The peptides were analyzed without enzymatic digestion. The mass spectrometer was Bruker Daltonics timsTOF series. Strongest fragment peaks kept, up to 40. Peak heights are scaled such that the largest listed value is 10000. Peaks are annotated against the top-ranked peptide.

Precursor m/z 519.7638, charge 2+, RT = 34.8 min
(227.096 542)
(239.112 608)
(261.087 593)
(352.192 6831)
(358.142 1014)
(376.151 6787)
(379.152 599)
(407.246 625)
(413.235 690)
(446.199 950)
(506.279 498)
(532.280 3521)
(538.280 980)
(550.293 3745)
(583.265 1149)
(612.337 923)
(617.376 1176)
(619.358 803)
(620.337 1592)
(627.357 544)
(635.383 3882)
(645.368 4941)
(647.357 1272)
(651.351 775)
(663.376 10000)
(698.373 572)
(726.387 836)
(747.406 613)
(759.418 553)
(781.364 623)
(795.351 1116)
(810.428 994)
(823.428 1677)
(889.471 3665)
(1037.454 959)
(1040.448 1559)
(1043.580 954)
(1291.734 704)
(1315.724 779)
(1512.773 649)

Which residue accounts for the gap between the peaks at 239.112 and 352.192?
Here the gap is 113.080, a match for leucine or isoleucine (L/I) with its residue mass of 113.084.

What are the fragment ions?
- y3, 376.151
- b2, 239.112
- b3, 352.192
- b5, 550.293
- b6, 663.376
- b8, 889.471
- y2-H2O, 261.087
- y3-H2O, 358.142
- b5-H2O, 532.280
- b6-H2O, 645.368
- a6, 635.383
- internal PE, 227.096
- internal PTIPE, 538.280

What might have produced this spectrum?
THLPTIPEM (99%)

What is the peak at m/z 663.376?
That's b6 at m/z 663.376, in other words the first 6 residues (THLPTI), charge 1+.